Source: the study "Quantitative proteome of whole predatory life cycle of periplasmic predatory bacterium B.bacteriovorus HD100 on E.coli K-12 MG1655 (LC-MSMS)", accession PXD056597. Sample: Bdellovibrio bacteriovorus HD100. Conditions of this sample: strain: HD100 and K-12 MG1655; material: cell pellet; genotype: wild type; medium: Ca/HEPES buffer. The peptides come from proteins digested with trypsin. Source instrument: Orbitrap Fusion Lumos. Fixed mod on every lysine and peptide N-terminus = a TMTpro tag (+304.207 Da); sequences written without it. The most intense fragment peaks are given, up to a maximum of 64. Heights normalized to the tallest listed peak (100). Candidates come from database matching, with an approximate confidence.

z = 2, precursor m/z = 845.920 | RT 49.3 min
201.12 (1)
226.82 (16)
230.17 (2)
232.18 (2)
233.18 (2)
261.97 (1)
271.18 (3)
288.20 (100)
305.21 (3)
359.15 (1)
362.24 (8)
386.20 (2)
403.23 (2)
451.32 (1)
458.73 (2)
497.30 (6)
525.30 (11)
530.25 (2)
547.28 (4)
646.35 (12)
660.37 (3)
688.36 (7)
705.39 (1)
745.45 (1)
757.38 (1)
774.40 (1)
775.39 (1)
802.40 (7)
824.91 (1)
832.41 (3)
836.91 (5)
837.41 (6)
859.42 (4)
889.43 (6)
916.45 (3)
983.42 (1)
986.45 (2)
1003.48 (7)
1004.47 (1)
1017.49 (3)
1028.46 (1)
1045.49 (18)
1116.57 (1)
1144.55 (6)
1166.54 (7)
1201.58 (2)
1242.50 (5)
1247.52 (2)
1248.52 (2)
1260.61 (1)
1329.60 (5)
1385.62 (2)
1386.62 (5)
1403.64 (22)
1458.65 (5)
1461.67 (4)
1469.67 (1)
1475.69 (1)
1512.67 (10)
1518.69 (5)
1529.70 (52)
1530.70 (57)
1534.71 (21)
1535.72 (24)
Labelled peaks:
- y2, 288.20
- y3, 403.23
- y5, 547.28
- y6, 646.35
- y7, 775.39
- y8, 832.41
- y9, 889.43
- y10, 1003.48
- y11, 1166.54
- y12, 1329.60
- b1, 362.24
- b2, 525.30
- b3, 688.36
- b4, 802.40
- b5, 859.42
- b6, 916.45
- b7, 1045.49
- b8, 1144.55
- b9, 1201.58
- b11, 1403.64
- y2-NH3, 271.18
- y3-NH3, 386.20
- y5-NH3, 530.25
- y7-H2O, 757.38
- y10-NH3, 986.45
- b7-NH3, 1028.46
- b11-H2O, 1385.62
- b11-NH3, 1386.62
- a2, 497.30
- a3, 660.37
- a4, 774.40
- a7, 1017.49
- a8, 1116.57
- prec-H2O++, 836.91
- prec-NH3++, 837.41
- VGSD internal, 359.15
- whole tag, 305.21
Suggested sequence: GYYNGGEVGSDIR
Reliability: secure, 99%
Calculated monoisotopic mass: 1689.8283 Da
Matched intensity: 56%
Bonds covered: 11 of 12
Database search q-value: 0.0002
Organism: Bdellovibrio bacteriovorus
Observed mass: 1689.825 Da
Residues the ladder does not order: I12-R13